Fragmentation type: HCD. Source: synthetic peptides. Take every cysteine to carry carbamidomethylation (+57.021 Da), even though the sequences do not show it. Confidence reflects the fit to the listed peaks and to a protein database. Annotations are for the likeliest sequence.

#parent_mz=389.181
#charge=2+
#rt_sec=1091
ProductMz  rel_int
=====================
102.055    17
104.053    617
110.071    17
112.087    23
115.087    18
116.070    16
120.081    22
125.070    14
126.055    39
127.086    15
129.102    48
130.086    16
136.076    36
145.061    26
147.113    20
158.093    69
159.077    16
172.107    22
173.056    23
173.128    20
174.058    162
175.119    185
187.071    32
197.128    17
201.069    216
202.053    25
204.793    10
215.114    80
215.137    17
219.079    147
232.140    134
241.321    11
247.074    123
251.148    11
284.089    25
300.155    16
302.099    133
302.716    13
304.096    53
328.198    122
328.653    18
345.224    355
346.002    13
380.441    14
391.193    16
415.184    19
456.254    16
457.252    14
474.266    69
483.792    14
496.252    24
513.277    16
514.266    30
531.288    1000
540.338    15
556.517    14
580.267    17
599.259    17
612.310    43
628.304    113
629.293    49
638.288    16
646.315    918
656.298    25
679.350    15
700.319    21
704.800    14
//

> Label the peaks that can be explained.
175.119 -> y1 +R, 232.140 -> y2 +G, 345.224 -> y3 +L, 474.266 -> y4 +E, 531.288 -> y5 +G, 646.315 -> y6 +D, 247.074 -> b2 +MD, 304.096 -> b3 +G, 158.093 -> y1-NH3, 215.114 -> y2-NH3, 328.198 -> y3-NH3, 456.254 -> y4-H2O, 513.277 -> y5-H2O, 514.266 -> y5-NH3, 628.304 -> y6-H2O, 629.293 -> y6-NH3, 219.079 -> a2, 145.061 -> DG-CO internal, 159.077 -> GE-CO internal, 173.056 -> DG internal, 187.071 -> GE internal, 284.089 -> DGE-H2O internal, 300.155 -> GEL internal, 302.099 -> DGE internal, 415.184 -> DGEL internal, 102.055 -> imm(E), 104.053 -> imm(M), 112.087 -> imm(R-NH3)

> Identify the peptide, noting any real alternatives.
MDGELGR [99%]